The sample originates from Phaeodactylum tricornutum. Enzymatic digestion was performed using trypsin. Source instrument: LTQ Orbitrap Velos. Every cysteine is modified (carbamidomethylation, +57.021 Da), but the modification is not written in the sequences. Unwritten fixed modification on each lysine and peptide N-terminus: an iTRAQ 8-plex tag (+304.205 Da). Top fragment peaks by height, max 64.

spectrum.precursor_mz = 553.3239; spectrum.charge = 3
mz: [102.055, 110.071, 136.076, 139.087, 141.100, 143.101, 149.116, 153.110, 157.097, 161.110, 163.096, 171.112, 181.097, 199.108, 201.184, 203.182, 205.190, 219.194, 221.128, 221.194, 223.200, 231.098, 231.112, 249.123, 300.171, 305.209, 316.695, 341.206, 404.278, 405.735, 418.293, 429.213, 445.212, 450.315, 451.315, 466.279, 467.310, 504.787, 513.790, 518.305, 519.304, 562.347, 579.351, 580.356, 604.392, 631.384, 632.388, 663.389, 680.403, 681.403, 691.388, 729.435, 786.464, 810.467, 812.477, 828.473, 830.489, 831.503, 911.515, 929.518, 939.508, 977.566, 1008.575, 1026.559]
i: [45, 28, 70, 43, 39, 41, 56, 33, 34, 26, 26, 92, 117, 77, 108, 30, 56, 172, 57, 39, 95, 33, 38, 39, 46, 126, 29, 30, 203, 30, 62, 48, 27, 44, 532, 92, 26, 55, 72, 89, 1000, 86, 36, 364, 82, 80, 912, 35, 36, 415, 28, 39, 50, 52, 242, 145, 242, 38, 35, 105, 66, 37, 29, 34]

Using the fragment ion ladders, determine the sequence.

The precursor at m/z 553.3239, charge 3+, has a neutral mass of 1656.950 Da.

Take water plus a proton (19.018) as the start and read the y series from the C-terminus:
y1 451.315: +432.297 = K(+304.21)
y2 580.356: +129.041 = E
y3 681.403: +101.047 = T
y4 828.473: +147.070 = F
y5 929.518: +101.045 = T
What is left from the last y ion to MH+: 728.44 = unidentified residues

b series, N-terminal end first, starting from the mass of a proton (1.007):
b1 404.278: +403.271 = V with the terminal +304.21
b2 519.304: +115.026 = D
b3 632.388: +113.084 = L/I
b4 729.435: +97.047 = P
b5 830.489: +101.054 = T

Peptide: VDLPTFTEK | calculated mass: 1656.955 Da. The masses do not tell L from I, so that choice is not read from the ladders.

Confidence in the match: 99%
Assignments: 102.055 -> immonium E; 171.112 -> internal-PT-CO; 181.097 -> internal-PT-H2O; 199.108 -> internal-PT; 221.128 -> internal-TF-CO; 231.098 -> internal-TE; 231.112 -> internal-TF-H2O; 249.123 -> internal-TF; 305.209 -> intact tag; 341.206 -> y3++; 404.278 -> b1; 405.735 -> y4-H2O++; 451.315 -> y1; 504.787 -> y6-H2O++; 513.790 -> y6++; 519.304 -> b2; 562.347 -> y2-H2O; 580.356 -> y2; 604.392 -> a3; 632.388 -> b3; 663.389 -> y3-H2O; 681.403 -> y3; 729.435 -> b4; 810.467 -> y4-H2O; 812.477 -> b5-H2O; 828.473 -> y4; 830.489 -> b5; 911.515 -> y5-H2O; 929.518 -> y5